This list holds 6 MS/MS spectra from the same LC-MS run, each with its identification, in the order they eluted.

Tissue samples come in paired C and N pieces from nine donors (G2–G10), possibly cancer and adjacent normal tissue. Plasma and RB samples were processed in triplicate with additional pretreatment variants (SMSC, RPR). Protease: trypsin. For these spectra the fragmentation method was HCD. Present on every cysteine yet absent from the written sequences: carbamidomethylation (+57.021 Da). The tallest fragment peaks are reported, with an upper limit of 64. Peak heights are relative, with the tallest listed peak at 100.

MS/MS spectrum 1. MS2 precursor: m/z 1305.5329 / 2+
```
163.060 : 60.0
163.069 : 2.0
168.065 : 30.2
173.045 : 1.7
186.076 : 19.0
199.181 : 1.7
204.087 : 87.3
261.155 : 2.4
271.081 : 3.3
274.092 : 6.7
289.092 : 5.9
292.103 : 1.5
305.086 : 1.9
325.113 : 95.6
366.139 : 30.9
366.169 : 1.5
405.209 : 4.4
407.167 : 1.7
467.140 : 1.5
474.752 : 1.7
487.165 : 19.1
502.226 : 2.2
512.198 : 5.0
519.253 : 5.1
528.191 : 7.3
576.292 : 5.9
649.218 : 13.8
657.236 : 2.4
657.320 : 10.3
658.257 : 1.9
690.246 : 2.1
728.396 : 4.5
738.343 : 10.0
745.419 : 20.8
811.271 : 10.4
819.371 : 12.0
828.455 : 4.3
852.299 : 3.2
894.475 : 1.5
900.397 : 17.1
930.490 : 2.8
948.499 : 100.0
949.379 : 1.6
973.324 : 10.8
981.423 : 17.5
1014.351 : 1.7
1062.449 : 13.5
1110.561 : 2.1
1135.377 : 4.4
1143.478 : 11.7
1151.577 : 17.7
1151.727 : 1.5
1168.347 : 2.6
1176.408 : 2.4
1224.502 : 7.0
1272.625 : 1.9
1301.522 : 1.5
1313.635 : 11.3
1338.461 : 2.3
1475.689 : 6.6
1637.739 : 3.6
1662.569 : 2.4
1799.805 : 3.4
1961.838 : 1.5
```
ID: ILNGSNK with an N-glycan of about 1865 Da, composition not settled (confidence 90%)
Ions assigned:
```
163.060 : 60.0 "n/a"
163.069 : 2.0 "n/a"
168.065 : 30.2 "HexNAc-2H2O"
173.045 : 1.7 "n/a"
186.076 : 19.0 "HexNAc-H2O"
199.181 : 1.7 "a2"
204.087 : 87.3 "HexNAc"
261.155 : 2.4 "y2"
271.081 : 3.3 "n/a"
274.092 : 6.7 "n/a"
289.092 : 5.9 "n/a"
292.103 : 1.5 "n/a"
305.086 : 1.9 "n/a"
325.113 : 95.6 "n/a"
366.139 : 30.9 "HexHexNAc"
366.169 : 1.5 "n/a"
405.209 : 4.4 "y4"
407.167 : 1.7 "n/a"
467.140 : 1.5 "n/a"
474.752 : 1.7 "Y1^2"
487.165 : 19.1 "n/a"
502.226 : 2.2 "y5-NH3"
512.198 : 5.0 "n/a"
519.253 : 5.1 "y5"
528.191 : 7.3 "Hex2HexNAc"
576.292 : 5.9 "Y2^2"
649.218 : 13.8 "n/a"
657.236 : 2.4 "n/a"
657.320 : 10.3 "Y3^2"
658.257 : 1.9 "n/a"
690.246 : 2.1 "n/a"
728.396 : 4.5 "n/a"
738.343 : 10.0 "Y4^2"
745.419 : 20.8 "Y0"
811.271 : 10.4 "n/a"
819.371 : 12.0 "Y5^2"
828.455 : 4.3 "n/a"
852.299 : 3.2 "n/a"
894.475 : 1.5 "n/a"
900.397 : 17.1 "n/a"
930.490 : 2.8 "n/a"
948.499 : 100.0 "Y1"
949.379 : 1.6 "n/a"
973.324 : 10.8 "n/a"
981.423 : 17.5 "n/a"
1014.351 : 1.7 "n/a"
1062.449 : 13.5 "n/a"
1110.561 : 2.1 "n/a"
1135.377 : 4.4 "n/a"
1143.478 : 11.7 "n/a"
1151.577 : 17.7 "Y2"
1151.727 : 1.5 "n/a"
1168.347 : 2.6 "n/a"
1176.408 : 2.4 "n/a"
1224.502 : 7.0 "n/a"
1272.625 : 1.9 "n/a"
1301.522 : 1.5 "n/a"
1313.635 : 11.3 "Y3"
1338.461 : 2.3 "n/a"
1475.689 : 6.6 "Y4"
1637.739 : 3.6 "Y5"
1662.569 : 2.4 "n/a"
1799.805 : 3.4 "n/a"
1961.838 : 1.5 "n/a"
```

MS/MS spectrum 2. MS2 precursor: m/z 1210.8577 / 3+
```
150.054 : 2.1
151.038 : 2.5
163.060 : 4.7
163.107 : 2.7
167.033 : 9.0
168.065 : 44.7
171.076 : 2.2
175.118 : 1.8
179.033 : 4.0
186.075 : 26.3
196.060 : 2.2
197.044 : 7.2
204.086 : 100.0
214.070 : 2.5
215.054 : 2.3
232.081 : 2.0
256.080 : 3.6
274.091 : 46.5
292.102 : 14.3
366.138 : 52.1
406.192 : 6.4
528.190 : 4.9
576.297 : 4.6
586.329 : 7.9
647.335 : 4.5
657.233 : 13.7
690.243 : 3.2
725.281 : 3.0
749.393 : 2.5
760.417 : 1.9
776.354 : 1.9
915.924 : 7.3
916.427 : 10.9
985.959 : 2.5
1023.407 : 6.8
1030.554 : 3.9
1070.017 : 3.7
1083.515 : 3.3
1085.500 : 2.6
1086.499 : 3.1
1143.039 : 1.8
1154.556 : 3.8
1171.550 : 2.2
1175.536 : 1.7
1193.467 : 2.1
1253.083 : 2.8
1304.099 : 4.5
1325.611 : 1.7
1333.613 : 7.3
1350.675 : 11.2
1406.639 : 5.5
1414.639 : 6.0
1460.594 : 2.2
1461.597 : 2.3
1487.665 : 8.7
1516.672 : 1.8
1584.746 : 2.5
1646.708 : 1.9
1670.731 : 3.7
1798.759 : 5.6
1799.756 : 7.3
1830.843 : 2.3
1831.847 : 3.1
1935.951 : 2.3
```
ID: LN[+1694.6027]QTEPVAGNYYPVNTR (confidence 90%)
Chemical formula: C150H236N28O75; Mass error: -0.0 ppm; Cleavages seen: 6 of 16
Ions assigned:
```
150.054 : 2.1 "n/a"
151.038 : 2.5 "n/a"
163.060 : 4.7 "n/a"
163.107 : 2.7 "n/a"
167.033 : 9.0 "n/a"
168.065 : 44.7 "HexNAc-2H2O"
171.076 : 2.2 "n/a"
175.118 : 1.8 "y1"
179.033 : 4.0 "n/a"
186.075 : 26.3 "HexNAc-H2O"
196.060 : 2.2 "n/a"
197.044 : 7.2 "n/a"
204.086 : 100.0 "HexNAc"
214.070 : 2.5 "n/a"
215.054 : 2.3 "n/a"
232.081 : 2.0 "n/a"
256.080 : 3.6 "n/a"
274.091 : 46.5 "NeuAc-H2O"
292.102 : 14.3 "NeuAc"
366.138 : 52.1 "HexHexNAc"
406.192 : 6.4 "n/a"
528.190 : 4.9 "Hex2HexNAc"
576.297 : 4.6 "n/a"
586.329 : 7.9 "y5"
647.335 : 4.5 "n/a"
657.233 : 13.7 "HexHexNAcNeuAc"
690.243 : 3.2 "n/a"
725.281 : 3.0 "n/a"
749.393 : 2.5 "y6"
760.417 : 1.9 "n/a"
776.354 : 1.9 "n/a"
915.924 : 7.3 "n/a"
916.427 : 10.9 "n/a"
985.959 : 2.5 "n/a"
1023.407 : 6.8 "n/a"
1030.554 : 3.9 "n/a"
1070.017 : 3.7 "Y1^2"
1083.515 : 3.3 "y9"
1085.500 : 2.6 "n/a"
1086.499 : 3.1 "n/a"
1143.039 : 1.8 "Y1+Fuc^2"
1154.556 : 3.8 "y10"
1171.550 : 2.2 "Y2^2"
1175.536 : 1.7 "n/a"
1193.467 : 2.1 "n/a"
1253.083 : 2.8 "n/a"
1304.099 : 4.5 "n/a"
1325.611 : 1.7 "n/a"
1333.613 : 7.3 "b12-NH3"
1350.675 : 11.2 "y12"
1406.639 : 5.5 "n/a"
1414.639 : 6.0 "Y5^2"
1460.594 : 2.2 "n/a"
1461.597 : 2.3 "n/a"
1487.665 : 8.7 "n/a"
1516.672 : 1.8 "n/a"
1584.746 : 2.5 "n/a"
1646.708 : 1.9 "n/a"
1670.731 : 3.7 "n/a"
1798.759 : 5.6 "n/a"
1799.756 : 7.3 "n/a"
1830.843 : 2.3 "n/a"
1831.847 : 3.1 "n/a"
1935.951 : 2.3 "Y0"
```

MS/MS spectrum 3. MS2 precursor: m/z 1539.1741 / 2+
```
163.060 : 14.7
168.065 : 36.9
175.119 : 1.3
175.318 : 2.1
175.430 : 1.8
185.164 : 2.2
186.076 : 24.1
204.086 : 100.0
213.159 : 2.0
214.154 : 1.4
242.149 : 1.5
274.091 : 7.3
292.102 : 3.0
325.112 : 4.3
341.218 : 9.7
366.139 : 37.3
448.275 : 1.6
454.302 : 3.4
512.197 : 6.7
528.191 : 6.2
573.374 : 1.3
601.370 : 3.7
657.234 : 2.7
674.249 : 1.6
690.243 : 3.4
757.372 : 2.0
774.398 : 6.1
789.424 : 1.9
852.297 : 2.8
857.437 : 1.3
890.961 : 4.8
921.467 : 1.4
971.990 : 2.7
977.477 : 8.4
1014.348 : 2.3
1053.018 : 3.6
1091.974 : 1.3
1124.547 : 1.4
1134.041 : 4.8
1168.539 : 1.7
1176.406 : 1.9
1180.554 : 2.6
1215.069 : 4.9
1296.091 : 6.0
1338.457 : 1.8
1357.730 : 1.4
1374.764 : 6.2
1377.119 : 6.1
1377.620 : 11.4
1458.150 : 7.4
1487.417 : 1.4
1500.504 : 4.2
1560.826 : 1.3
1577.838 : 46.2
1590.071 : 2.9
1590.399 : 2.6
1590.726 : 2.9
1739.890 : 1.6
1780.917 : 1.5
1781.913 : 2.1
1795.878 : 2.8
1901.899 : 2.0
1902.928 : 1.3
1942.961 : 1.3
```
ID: LVQLFPNDTSLK plus an N-glycan near 1703 Da; its composition is open (confidence 90%)
Ions assigned:
```
163.060 : 14.7 "n/a"
168.065 : 36.9 "HexNAc-2H2O"
175.119 : 1.3 "n/a"
175.318 : 2.1 "n/a"
175.430 : 1.8 "n/a"
185.164 : 2.2 "a2"
186.076 : 24.1 "HexNAc-H2O"
204.086 : 100.0 "HexNAc"
213.159 : 2.0 "b2"
214.154 : 1.4 "int. QL-CO"
242.149 : 1.5 "int. QL"
274.091 : 7.3 "n/a"
292.102 : 3.0 "n/a"
325.112 : 4.3 "n/a"
341.218 : 9.7 "b3"
366.139 : 37.3 "HexHexNAc"
448.275 : 1.6 "y4"
454.302 : 3.4 "b4"
512.197 : 6.7 "n/a"
528.191 : 6.2 "Hex2HexNAc"
573.374 : 1.3 "a5"
601.370 : 3.7 "b5"
657.234 : 2.7 "n/a"
674.249 : 1.6 "n/a"
690.243 : 3.4 "n/a"
757.372 : 2.0 "y7-NH3"
774.398 : 6.1 "y7"
789.424 : 1.9 "Y1^2"
852.297 : 2.8 "n/a"
857.437 : 1.3 "n/a"
890.961 : 4.8 "Y2^2"
921.467 : 1.4 "y8"
971.990 : 2.7 "Y3^2"
977.477 : 8.4 "n/a"
1014.348 : 2.3 "n/a"
1053.018 : 3.6 "Y4^2"
1091.974 : 1.3 "n/a"
1124.547 : 1.4 "n/a"
1134.041 : 4.8 "Y5^2"
1168.539 : 1.7 "n/a"
1176.406 : 1.9 "n/a"
1180.554 : 2.6 "n/a"
1215.069 : 4.9 "n/a"
1296.091 : 6.0 "n/a"
1338.457 : 1.8 "n/a"
1357.730 : 1.4 "n/a"
1374.764 : 6.2 "Y0"
1377.119 : 6.1 "n/a"
1377.620 : 11.4 "n/a"
1458.150 : 7.4 "n/a"
1487.417 : 1.4 "n/a"
1500.504 : 4.2 "n/a"
1560.826 : 1.3 "n/a"
1577.838 : 46.2 "Y1"
1590.071 : 2.9 "n/a"
1590.399 : 2.6 "n/a"
1590.726 : 2.9 "n/a"
1739.890 : 1.6 "n/a"
1780.917 : 1.5 "Y2"
1781.913 : 2.1 "Y2 iso1"
1795.878 : 2.8 "n/a"
1901.899 : 2.0 "n/a"
1902.928 : 1.3 "n/a"
1942.961 : 1.3 "Y3"
```

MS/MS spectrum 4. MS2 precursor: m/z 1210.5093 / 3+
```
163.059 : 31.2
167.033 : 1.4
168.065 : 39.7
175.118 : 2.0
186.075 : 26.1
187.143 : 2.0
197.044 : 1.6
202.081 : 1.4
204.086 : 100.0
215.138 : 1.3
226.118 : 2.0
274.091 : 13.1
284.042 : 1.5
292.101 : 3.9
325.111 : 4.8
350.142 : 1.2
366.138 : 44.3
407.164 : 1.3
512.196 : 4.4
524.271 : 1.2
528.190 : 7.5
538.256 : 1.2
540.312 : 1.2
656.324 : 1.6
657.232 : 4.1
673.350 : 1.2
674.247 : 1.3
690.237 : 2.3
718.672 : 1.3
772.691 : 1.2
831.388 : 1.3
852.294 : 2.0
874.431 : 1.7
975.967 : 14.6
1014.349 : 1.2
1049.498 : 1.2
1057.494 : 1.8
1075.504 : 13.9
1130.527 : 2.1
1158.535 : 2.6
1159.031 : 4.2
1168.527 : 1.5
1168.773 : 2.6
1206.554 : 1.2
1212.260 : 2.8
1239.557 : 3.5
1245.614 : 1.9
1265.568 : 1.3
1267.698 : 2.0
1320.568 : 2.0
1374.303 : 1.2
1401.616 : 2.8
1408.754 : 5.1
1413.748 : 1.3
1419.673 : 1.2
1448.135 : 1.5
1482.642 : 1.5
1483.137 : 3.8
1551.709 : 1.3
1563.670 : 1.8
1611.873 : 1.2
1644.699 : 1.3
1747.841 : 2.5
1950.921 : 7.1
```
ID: TLNSSGLPFGSYTFEK, glycosylated (about 1882 Da of glycan, composition uncertain) (confidence 90%)
Ions assigned:
```
163.059 : 31.2 "n/a"
167.033 : 1.4 "n/a"
168.065 : 39.7 "HexNAc-2H2O"
175.118 : 2.0 "n/a"
186.075 : 26.1 "HexNAc-H2O"
187.143 : 2.0 "a2"
197.044 : 1.6 "n/a"
202.081 : 1.4 "int. NS"
204.086 : 100.0 "HexNAc"
215.138 : 1.3 "b2"
226.118 : 2.0 "n/a"
274.091 : 13.1 "NeuAc-H2O"
284.042 : 1.5 "n/a"
292.101 : 3.9 "NeuAc"
325.111 : 4.8 "n/a"
350.142 : 1.2 "n/a"
366.138 : 44.3 "HexHexNAc"
407.164 : 1.3 "n/a"
512.196 : 4.4 "HexHexNAcFuc"
524.271 : 1.2 "y4"
528.190 : 7.5 "Hex2HexNAc"
538.256 : 1.2 "y9^2"
540.312 : 1.2 "n/a"
656.324 : 1.6 "b7-NH3"
657.232 : 4.1 "HexHexNAcNeuAc"
673.350 : 1.2 "b7"
674.247 : 1.3 "n/a"
690.237 : 2.3 "n/a"
718.672 : 1.3 "Y2^3"
772.691 : 1.2 "Y3^3"
831.388 : 1.3 "y7"
852.294 : 2.0 "n/a"
874.431 : 1.7 "Y0^2"
975.967 : 14.6 "Y1^2"
1014.349 : 1.2 "n/a"
1049.498 : 1.2 "n/a"
1057.494 : 1.8 "y9-H2O"
1075.504 : 13.9 "y9"
1130.527 : 2.1 "n/a"
1158.535 : 2.6 "Y3^2"
1159.031 : 4.2 "Y3^2 iso1"
1168.527 : 1.5 "n/a"
1168.773 : 2.6 "n/a"
1206.554 : 1.2 "n/a"
1212.260 : 2.8 "n/a"
1239.557 : 3.5 "Y4^2"
1245.614 : 1.9 "y11"
1265.568 : 1.3 "n/a"
1267.698 : 2.0 "n/a"
1320.568 : 2.0 "n/a"
1374.303 : 1.2 "n/a"
1401.616 : 2.8 "n/a"
1408.754 : 5.1 "n/a"
1413.748 : 1.3 "n/a"
1419.673 : 1.2 "y13"
1448.135 : 1.5 "n/a"
1482.642 : 1.5 "n/a"
1483.137 : 3.8 "n/a"
1551.709 : 1.3 "n/a"
1563.670 : 1.8 "n/a"
1611.873 : 1.2 "n/a"
1644.699 : 1.3 "n/a"
1747.841 : 2.5 "Y0"
1950.921 : 7.1 "Y1"
```

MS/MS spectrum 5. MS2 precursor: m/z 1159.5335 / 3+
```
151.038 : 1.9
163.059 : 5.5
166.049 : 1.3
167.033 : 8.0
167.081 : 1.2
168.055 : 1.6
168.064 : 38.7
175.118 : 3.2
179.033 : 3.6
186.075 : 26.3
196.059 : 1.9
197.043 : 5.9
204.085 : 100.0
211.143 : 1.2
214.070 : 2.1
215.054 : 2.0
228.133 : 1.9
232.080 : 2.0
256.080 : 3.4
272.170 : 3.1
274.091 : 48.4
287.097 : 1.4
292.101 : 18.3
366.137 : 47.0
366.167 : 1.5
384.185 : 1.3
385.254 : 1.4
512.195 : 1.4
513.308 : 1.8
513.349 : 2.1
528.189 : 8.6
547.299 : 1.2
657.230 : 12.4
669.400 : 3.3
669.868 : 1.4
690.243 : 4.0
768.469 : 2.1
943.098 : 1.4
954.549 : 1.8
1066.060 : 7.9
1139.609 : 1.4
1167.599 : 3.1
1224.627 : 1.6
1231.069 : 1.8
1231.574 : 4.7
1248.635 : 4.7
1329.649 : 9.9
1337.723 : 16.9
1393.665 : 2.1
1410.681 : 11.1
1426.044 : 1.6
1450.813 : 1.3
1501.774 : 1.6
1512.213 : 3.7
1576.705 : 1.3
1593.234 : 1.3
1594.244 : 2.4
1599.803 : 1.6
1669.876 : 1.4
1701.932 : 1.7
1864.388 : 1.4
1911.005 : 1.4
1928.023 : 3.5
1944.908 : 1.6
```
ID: LNYSLPTGQWVGVQLPR plus an N-glycan near 1549 Da; its composition is open (confidence 90%)
Ions assigned:
```
151.038 : 1.9 "n/a"
163.059 : 5.5 "n/a"
166.049 : 1.3 "n/a"
167.033 : 8.0 "n/a"
167.081 : 1.2 "n/a"
168.055 : 1.6 "n/a"
168.064 : 38.7 "HexNAc-2H2O"
175.118 : 3.2 "y1"
179.033 : 3.6 "n/a"
186.075 : 26.3 "HexNAc-H2O"
196.059 : 1.9 "n/a"
197.043 : 5.9 "n/a"
204.085 : 100.0 "HexNAc"
211.143 : 1.2 "int. LP"
214.070 : 2.1 "n/a"
215.054 : 2.0 "n/a"
228.133 : 1.9 "b2"
232.080 : 2.0 "n/a"
256.080 : 3.4 "n/a"
272.170 : 3.1 "y2"
274.091 : 48.4 "NeuAc-H2O"
287.097 : 1.4 "n/a"
292.101 : 18.3 "NeuAc"
366.137 : 47.0 "HexHexNAc"
366.167 : 1.5 "n/a"
384.185 : 1.3 "int. PTGQ"
385.254 : 1.4 "y3"
512.195 : 1.4 "n/a"
513.308 : 1.8 "y4"
513.349 : 2.1 "n/a"
528.189 : 8.6 "Hex2HexNAc"
547.299 : 1.2 "n/a"
657.230 : 12.4 "HexHexNAcNeuAc"
669.400 : 3.3 "y6"
669.868 : 1.4 "n/a"
690.243 : 4.0 "n/a"
768.469 : 2.1 "y7"
943.098 : 1.4 "n/a"
954.549 : 1.8 "y8"
1066.060 : 7.9 "Y1^2"
1139.609 : 1.4 "n/a"
1167.599 : 3.1 "Y2^2"
1224.627 : 1.6 "n/a"
1231.069 : 1.8 "n/a"
1231.574 : 4.7 "n/a"
1248.635 : 4.7 "n/a"
1329.649 : 9.9 "Y4^2"
1337.723 : 16.9 "y12"
1393.665 : 2.1 "n/a"
1410.681 : 11.1 "Y5^2"
1426.044 : 1.6 "n/a"
1450.813 : 1.3 "y13"
1501.774 : 1.6 "n/a"
1512.213 : 3.7 "n/a"
1576.705 : 1.3 "n/a"
1593.234 : 1.3 "n/a"
1594.244 : 2.4 "n/a"
1599.803 : 1.6 "n/a"
1669.876 : 1.4 "n/a"
1701.932 : 1.7 "n/a"
1864.388 : 1.4 "n/a"
1911.005 : 1.4 "n/a"
1928.023 : 3.5 "Y0"
1944.908 : 1.6 "n/a"
```

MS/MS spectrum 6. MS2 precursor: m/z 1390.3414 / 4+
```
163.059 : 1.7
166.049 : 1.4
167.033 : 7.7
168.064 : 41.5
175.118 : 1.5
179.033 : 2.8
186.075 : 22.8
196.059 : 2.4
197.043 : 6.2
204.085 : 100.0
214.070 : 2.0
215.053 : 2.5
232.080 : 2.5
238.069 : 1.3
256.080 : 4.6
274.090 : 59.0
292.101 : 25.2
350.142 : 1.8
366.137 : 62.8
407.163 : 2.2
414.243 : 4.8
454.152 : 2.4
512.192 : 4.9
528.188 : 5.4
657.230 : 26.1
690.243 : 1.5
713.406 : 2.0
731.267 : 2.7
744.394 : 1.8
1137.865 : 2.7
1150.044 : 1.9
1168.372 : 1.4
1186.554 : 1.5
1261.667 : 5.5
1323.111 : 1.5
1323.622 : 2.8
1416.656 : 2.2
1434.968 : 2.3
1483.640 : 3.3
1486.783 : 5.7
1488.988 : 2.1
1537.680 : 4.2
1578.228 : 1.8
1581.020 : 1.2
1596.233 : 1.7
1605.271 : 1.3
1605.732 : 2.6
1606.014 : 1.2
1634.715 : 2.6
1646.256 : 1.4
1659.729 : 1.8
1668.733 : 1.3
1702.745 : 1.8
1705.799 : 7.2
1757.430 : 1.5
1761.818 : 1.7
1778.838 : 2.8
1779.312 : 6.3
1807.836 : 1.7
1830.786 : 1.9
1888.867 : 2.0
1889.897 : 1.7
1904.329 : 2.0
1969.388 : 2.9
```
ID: FN[+2350.8304]STLGPSEEQEESWPGAPGGLSHWLPAAR (confidence 90%)
Chemical formula: C233H353N45O111; Mass error: +0.1 ppm; Cleavages seen: 6 of 29
Ions assigned:
```
163.059 : 1.7 "n/a"
166.049 : 1.4 "n/a"
167.033 : 7.7 "n/a"
168.064 : 41.5 "HexNAc-2H2O"
175.118 : 1.5 "y1"
179.033 : 2.8 "n/a"
186.075 : 22.8 "HexNAc-H2O"
196.059 : 2.4 "n/a"
197.043 : 6.2 "n/a"
204.085 : 100.0 "HexNAc"
214.070 : 2.0 "n/a"
215.053 : 2.5 "n/a"
232.080 : 2.5 "n/a"
238.069 : 1.3 "n/a"
256.080 : 4.6 "n/a"
274.090 : 59.0 "NeuAc-H2O"
292.101 : 25.2 "NeuAc"
350.142 : 1.8 "n/a"
366.137 : 62.8 "HexHexNAc"
407.163 : 2.2 "n/a"
414.243 : 4.8 "y4"
454.152 : 2.4 "n/a"
512.192 : 4.9 "HexHexNAcFuc"
528.188 : 5.4 "Hex2HexNAc"
657.230 : 26.1 "HexHexNAcNeuAc"
690.243 : 1.5 "n/a"
713.406 : 2.0 "y6"
731.267 : 2.7 "n/a"
744.394 : 1.8 "n/a"
1137.865 : 2.7 "n/a"
1150.044 : 1.9 "n/a"
1168.372 : 1.4 "n/a"
1186.554 : 1.5 "n/a"
1261.667 : 5.5 "y12"
1323.111 : 1.5 "y25^2"
1323.622 : 2.8 "y25^2 iso1"
1416.656 : 2.2 "n/a"
1434.968 : 2.3 "n/a"
1483.640 : 3.3 "n/a"
1486.783 : 5.7 "y15"
1488.988 : 2.1 "n/a"
1537.680 : 4.2 "n/a"
1578.228 : 1.8 "n/a"
1581.020 : 1.2 "n/a"
1596.233 : 1.7 "n/a"
1605.271 : 1.3 "n/a"
1605.732 : 2.6 "n/a"
1606.014 : 1.2 "n/a"
1634.715 : 2.6 "n/a"
1646.256 : 1.4 "n/a"
1659.729 : 1.8 "n/a"
1668.733 : 1.3 "n/a"
1702.745 : 1.8 "n/a"
1705.799 : 7.2 "Y1^2"
1757.430 : 1.5 "n/a"
1761.818 : 1.7 "n/a"
1778.838 : 2.8 "n/a"
1779.312 : 6.3 "n/a"
1807.836 : 1.7 "n/a"
1830.786 : 1.9 "n/a"
1888.867 : 2.0 "n/a"
1889.897 : 1.7 "n/a"
1904.329 : 2.0 "n/a"
1969.388 : 2.9 "Y4^2"
```